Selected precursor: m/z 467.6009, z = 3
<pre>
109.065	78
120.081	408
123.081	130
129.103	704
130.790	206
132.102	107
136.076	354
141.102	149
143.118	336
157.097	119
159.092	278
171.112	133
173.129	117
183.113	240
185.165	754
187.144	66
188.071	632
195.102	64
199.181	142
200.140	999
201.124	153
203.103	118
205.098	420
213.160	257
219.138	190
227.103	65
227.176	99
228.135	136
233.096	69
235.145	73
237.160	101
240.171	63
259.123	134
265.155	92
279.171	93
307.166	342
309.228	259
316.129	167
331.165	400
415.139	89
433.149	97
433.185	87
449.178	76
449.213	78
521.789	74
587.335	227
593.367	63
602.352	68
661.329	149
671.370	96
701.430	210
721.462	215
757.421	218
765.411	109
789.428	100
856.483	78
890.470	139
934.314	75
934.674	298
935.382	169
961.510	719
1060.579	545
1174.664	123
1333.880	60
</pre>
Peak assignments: 159.092 is immonium W | 200.140 is a2 | 205.098 is y1 | 228.135 is b2 | 316.129 is y2-H2O | 331.165 is y5^2 | 521.789 is y9-H2O^2 | 587.335 is y10^2 | 661.329 is y5 | 789.428 is y6 | 890.470 is y7 | 961.510 is y8 | 1060.579 is y9
Sequences that fit:
  NLLVATKKAQEW | 0.99
Elemental formula: C64H105N17O18
Intensity explained: 32%
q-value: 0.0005
Protein: Tyrosine-protein kinase JAK1 (JAK1, P23458)
Organism: Homo sapiens
Stretches of unproven order: N1-L2, K8-E11

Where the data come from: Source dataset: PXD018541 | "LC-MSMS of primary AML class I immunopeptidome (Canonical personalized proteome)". Sample organism: Homo sapiens. No digest: the peptides were measured without adding a protease. Instrument | Q Exactive HF.